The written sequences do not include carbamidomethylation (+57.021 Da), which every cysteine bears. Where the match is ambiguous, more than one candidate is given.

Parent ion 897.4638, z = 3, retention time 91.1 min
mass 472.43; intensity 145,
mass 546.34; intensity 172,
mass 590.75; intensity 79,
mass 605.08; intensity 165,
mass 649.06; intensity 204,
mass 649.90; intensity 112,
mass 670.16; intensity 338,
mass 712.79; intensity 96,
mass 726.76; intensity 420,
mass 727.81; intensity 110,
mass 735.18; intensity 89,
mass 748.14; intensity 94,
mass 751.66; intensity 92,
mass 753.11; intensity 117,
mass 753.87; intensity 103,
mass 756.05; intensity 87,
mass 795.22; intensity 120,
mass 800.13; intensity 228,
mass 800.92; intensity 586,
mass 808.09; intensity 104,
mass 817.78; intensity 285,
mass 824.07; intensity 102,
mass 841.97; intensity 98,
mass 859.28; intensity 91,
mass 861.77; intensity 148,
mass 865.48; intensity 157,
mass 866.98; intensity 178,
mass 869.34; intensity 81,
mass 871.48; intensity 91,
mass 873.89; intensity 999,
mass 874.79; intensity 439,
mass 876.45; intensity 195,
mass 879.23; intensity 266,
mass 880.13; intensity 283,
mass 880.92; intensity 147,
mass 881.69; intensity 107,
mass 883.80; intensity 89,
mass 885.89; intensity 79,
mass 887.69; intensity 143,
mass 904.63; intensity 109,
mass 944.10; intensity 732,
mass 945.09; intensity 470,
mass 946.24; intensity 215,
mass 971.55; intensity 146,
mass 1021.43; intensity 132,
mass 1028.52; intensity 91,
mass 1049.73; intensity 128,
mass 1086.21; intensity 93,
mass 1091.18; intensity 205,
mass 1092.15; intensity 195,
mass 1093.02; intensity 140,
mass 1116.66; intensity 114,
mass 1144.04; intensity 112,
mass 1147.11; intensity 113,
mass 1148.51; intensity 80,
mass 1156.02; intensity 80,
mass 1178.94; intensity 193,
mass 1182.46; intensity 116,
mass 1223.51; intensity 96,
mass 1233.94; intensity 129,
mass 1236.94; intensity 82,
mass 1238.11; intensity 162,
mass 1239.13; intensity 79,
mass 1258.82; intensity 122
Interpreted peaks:
- y5, 649.06
- y6, 748.14
- y8, 944.10
- y9, 1091.18
- y10, 1238.11
- b12++, 670.16
- b13++, 726.76
- b14++, 800.92
- b15++, 873.89
- b18++, 1021.43
- y5 isotope, 649.90
- y8 isotope, 945.09
- y10 isotope, 1239.13
Hits:
1. LANLPDKDIVEMIFFPVVNEACR | 0.90
Modified residues: only the fixed ones; Molecular formula: C121H192N30O35S2; Precursor error: +3.3 ppm; Explained intensity: 39%; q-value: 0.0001; Observed mass: 2689.370 Da; Order not shown by the fragments: L1-M12, P16-V17, N19-R23

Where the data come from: Digestion: trypsin. The peptide ions were fragmented by CID. Low-resolution MS/MS; allow 0.5 m/z on fragment masses.